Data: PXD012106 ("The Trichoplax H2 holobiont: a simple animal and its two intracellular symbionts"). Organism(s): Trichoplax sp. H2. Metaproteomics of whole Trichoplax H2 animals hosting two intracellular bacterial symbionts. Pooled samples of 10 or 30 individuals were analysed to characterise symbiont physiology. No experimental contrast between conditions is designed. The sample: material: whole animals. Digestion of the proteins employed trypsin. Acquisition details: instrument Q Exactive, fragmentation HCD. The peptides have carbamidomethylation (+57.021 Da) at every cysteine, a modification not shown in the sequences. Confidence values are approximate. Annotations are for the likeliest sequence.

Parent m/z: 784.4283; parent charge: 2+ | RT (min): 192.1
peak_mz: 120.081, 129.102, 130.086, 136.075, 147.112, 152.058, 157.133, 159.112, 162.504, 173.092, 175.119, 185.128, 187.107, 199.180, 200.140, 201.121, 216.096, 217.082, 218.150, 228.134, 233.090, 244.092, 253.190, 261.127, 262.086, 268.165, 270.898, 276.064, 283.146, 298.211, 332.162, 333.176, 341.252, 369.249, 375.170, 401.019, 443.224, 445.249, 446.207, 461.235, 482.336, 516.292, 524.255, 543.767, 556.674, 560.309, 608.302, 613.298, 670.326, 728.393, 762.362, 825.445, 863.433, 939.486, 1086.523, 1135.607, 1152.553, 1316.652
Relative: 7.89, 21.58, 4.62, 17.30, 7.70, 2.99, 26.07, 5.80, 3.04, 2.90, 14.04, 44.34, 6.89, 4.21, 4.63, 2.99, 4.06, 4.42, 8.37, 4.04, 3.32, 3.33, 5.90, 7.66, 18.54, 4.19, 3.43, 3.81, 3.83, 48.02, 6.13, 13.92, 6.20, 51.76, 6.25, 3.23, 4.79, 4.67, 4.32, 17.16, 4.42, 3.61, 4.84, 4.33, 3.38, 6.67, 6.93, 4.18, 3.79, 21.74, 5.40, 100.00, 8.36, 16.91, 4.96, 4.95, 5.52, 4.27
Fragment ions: 825.45 y8, 369.25 b4, 298.21 b3, 185.13 b2, 157.13 a2, 728.39 y7, 129.10 y1-H2O, 262.09 int(M[Oxidation]N), 461.24 y4, 939.49 y9, 333.18 y3, 218.15 y2, 147.11 y1, 261.13 int(LM[Oxidation]), 608.30 int(PPAVQD), 375.17 int(LM[Oxidation]N), 341.25 a4, 332.16 int(ALM[Oxidation]), 1086.52 y10, 1135.61 y11-CH4SO, 443.22 y4-H2O, 445.25 int(LALM[Oxidation]), 200.14 y2-H2O, 130.09 y1-NH3, 482.34 b5, 543.77 y10++, 446.21 int(ALM[Oxidation]N), 268.17 int(PAV), 216.10 int(QD-CO), 228.13 int(VQ), 244.09 int(QD), 201.12 y2-NH3
Peptide matches:
#1 AILALM[Oxidation]NPPAVQDAK (very high)
Modifications: oxidation on M6 | Formula: C69H118N18O21S | Theoretical neutral mass: 1566.8440 Da | Precursor error: -1.2 ppm | Cleavages seen: 11 of 14 | Source protein: Annexin (TRIADDRAFT_57118, B3S0N9) | Residues: 86-100 | Neutral mass: 1566.842 Da